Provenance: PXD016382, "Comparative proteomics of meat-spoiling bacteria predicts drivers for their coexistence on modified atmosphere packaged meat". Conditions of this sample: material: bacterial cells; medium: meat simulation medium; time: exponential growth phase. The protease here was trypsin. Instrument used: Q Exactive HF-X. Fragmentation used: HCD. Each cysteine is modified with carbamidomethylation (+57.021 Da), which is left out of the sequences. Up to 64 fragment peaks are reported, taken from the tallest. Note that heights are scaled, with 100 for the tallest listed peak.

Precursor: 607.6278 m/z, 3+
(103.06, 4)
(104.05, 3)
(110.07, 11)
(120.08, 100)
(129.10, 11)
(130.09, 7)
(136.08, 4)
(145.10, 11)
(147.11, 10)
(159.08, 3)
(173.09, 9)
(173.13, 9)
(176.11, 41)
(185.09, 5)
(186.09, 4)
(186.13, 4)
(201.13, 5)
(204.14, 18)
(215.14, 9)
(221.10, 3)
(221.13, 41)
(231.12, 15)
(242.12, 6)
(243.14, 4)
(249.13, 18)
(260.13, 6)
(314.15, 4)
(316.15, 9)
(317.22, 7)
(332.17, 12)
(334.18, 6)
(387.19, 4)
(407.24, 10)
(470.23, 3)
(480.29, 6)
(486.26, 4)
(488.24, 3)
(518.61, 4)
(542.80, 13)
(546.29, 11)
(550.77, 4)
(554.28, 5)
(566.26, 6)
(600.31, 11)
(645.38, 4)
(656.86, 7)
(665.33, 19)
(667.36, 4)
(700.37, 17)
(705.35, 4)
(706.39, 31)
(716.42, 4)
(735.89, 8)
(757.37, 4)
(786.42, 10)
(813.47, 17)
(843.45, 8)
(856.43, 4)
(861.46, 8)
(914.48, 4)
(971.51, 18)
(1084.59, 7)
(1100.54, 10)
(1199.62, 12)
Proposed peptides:
  IDHLYDVMENEIDSK (prob. 0.90)
Elemental formula: C78H121N19O29S; Mass error: +17.4 ppm; Explained intensity: 8%; Bonds covered: 4 of 14; Observed mass: 1819.862 Da; Residues the ladder does not order: I1-D6, M8-E9, N10-S14
Interpreted peaks:
| m/z | ion |
|---|---|
| 104.05 | M immonium |
| 110.07 | H immonium |
| 130.09 | y1-17 |
| 136.08 | Y immonium |
| 147.11 | y1 |
| 201.13 | a2 |
| 705.35 | y6 |
| 757.37 | b6 |
| 856.43 | b7 |